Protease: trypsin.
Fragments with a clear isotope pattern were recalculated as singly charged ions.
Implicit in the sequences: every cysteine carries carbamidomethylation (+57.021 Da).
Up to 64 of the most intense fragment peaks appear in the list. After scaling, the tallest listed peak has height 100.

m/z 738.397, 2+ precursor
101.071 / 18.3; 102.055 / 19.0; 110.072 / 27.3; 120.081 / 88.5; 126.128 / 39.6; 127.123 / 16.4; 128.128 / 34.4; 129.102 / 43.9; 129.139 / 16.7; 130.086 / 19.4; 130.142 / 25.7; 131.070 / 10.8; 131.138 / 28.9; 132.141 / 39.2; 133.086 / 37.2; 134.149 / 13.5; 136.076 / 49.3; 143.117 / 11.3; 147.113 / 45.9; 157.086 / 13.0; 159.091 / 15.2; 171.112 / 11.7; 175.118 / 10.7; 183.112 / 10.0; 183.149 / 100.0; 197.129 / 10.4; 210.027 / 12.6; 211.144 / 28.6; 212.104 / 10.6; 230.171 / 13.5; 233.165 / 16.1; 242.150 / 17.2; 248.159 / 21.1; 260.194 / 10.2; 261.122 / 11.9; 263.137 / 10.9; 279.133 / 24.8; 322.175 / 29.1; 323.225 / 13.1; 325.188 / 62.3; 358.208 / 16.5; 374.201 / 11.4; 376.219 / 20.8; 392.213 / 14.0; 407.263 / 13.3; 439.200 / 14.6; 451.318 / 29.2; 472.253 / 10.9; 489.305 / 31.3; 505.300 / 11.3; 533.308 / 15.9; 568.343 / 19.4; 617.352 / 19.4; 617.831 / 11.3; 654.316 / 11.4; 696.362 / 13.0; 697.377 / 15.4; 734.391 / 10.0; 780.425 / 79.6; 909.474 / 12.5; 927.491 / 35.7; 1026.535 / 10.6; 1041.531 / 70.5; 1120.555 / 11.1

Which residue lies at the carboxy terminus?
Lysine, written K.

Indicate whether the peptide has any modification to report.
Yes. To report: cyclisation to pyroglutamate on the N-terminus.

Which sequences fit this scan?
{"[Gln->pyro-Glu]-QLPINFYQIQTK": "confident, 99%"}

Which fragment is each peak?
120.081  Imm-F
780.425  y6
1041.531  y8
325.188  internal PIN
136.076  Imm-Y
147.113  y1
129.102  y1-18
927.491  y7
489.305  y4
322.175  b3
248.159  y2
376.219  y3
130.086  y1-17
617.352  y5
101.071  Imm-Q
358.208  y3-18
439.200  internal FYQ
696.362  b6
909.474  y7-18
617.831  y10-17^2
472.253  internal PINF
197.129  a2

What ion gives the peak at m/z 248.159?
m/z 248.159 is identified as y2, representing the last 2 residues (TK), charge 1+.